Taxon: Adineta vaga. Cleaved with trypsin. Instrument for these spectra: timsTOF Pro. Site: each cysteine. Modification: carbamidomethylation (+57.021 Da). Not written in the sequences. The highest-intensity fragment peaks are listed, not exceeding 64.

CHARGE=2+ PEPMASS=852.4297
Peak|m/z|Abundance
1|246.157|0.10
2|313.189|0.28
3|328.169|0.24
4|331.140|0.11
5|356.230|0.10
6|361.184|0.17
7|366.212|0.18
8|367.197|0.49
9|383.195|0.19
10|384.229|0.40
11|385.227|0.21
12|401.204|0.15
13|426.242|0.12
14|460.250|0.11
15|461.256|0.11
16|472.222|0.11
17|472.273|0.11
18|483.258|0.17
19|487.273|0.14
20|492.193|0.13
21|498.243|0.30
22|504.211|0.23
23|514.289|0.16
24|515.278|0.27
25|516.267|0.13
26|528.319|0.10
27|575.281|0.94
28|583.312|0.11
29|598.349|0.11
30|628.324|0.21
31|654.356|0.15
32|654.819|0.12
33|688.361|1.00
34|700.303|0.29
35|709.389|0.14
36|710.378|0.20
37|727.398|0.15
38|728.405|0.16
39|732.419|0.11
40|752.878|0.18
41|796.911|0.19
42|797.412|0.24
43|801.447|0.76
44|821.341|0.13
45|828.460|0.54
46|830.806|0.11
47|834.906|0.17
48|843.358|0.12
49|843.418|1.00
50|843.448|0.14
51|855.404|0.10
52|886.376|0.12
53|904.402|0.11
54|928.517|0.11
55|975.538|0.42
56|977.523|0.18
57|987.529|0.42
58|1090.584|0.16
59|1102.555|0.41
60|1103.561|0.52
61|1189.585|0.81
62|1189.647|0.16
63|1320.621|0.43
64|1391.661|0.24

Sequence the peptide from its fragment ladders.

The precursor has m/z 852.4297 and charge 2+, which gives a neutral mass of 1702.845 Da.

Starting from water plus a proton (19.018), the y series reads from the C-terminus:
y2 246.157: +227.139 = a mass that would fit A + R, or L/I + N, or Q + V
y3 361.184: +115.027 = D
y4 460.250: +99.066 = V
y5 575.281: +115.031 = D
y6 688.361: +113.080 = L/I
y7 801.447: +113.086 = L/I
y8 987.529: +186.082 = W
y9 1102.555: +115.026 = D
y10 1189.585: +87.030 = S
y11 1320.621: +131.036 = M
y12 1391.661: +71.040 = A
From the last y ion to the whole peptide (MH+): 312.19 = possibly R + R

Beginning at a proton (1.007), read the b ions from the N-terminus:
b ion 313.189: +312.182 = a stretch that the mass alone does not identify
b ion 384.229: +71.040 = A

Together the steps give [312.182]AMSDWLLDVD[227.139], with each open stretch written as its mass. Each L may be isoleucine.

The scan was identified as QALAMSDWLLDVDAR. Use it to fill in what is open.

312.182 = QAL (calculated 312.180)
227.139 = AR (calculated 227.138)
Total: 1702.835 Da calculated, 1702.845 Da from the precursor.

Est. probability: 0.99
Peak assignments: 246.157 [y2], 361.184 [y3], 460.250 [y4], 575.281 [y5], 688.361 [y6], 801.447 [y7], 987.529 [y8], 1102.555 [y9], 1189.585 [y10], 1320.621 [y11], 1391.661 [y12], 752.878 [y13(2+)], 313.189 [b3], 384.229 [b4], 366.212 [b4-H2O], 367.197 [b4-NH3], 498.243 [b5-NH3], 700.303 [b7-NH3], 886.376 [b8-NH3], 356.230 [a4], 843.418 [prec-H2O(2+)], 1103.561 [y9 isotope]